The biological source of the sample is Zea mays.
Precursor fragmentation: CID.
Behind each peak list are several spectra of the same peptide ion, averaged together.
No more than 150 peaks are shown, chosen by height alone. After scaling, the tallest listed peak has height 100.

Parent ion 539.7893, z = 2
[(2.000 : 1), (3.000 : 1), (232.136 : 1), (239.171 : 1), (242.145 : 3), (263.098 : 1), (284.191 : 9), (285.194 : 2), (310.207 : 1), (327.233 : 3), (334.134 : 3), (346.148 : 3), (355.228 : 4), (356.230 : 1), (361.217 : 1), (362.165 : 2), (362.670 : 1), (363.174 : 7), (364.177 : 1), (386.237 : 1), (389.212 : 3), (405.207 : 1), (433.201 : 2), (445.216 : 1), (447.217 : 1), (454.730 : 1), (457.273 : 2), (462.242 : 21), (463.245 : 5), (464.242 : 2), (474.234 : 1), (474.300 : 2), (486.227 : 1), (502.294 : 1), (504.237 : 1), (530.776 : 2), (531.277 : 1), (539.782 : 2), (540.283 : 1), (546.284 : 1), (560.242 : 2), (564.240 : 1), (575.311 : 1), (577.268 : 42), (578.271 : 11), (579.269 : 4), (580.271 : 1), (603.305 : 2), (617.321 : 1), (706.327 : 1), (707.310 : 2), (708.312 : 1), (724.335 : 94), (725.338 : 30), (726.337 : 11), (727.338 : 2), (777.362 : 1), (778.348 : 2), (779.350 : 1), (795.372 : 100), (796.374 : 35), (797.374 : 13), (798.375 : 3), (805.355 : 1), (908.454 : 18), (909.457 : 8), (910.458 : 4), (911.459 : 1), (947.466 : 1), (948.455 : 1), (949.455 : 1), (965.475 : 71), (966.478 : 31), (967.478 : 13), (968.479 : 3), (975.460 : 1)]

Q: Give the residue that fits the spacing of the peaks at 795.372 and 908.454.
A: Difference 113.082, in line with leucine or isoleucine (L/I) (residue mass 113.084).

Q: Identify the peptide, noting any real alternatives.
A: IGLAFDVMGR, probability 99%

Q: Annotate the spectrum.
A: y2 = 232.136, internal GLA = 242.145, internal FD = 263.098, b3 = 284.191, b3 13C = 285.194, a4 = 327.233, internal AFD = 334.134, y3-NH3 = 346.148, b4 = 355.228, b4 13C = 356.230, internal FDV = 362.165, y3 = 363.174, y3 13C = 364.177, internal GLAF = 389.212, internal AFDV = 433.201, y4-NH3 = 445.216, internal LAFD = 447.217, y8++ = 454.730, y4 = 462.242, y4 13C = 463.245, y4 13C2 = 464.242, y9-H2O++ = 474.234, a5 = 474.300, b5 = 502.294, precursor-H2O++ = 530.776, precursor-H2O++ 13C = 531.277, precursor++ = 539.782, precursor++ 13C = 540.283, y5-NH3 = 560.242, y5 = 577.268, y5 13C = 578.271, y5 13C2 = 579.269, y5 13C3 = 580.271, b6 = 617.321, y6-H2O = 706.327, y6-NH3 = 707.310, y6-NH3 13C = 708.312, y6 = 724.335, y6 13C = 725.338, y6 13C2 = 726.337, y6 13C3 = 727.338, y7-H2O = 777.362, y7-NH3 = 778.348, y7-NH3 13C = 779.350, y7 = 795.372, y7 13C = 796.374, y7 13C2 = 797.374, y7 13C3 = 798.375, y8 = 908.454, y8 13C = 909.457, y8 13C2 = 910.458, y8 13C3 = 911.459, y9-H2O = 947.466, y9-NH3 = 948.455, y9-NH3 13C = 949.455, y9 = 965.475, y9 13C = 966.478, y9 13C2 = 967.478, y9 13C3 = 968.479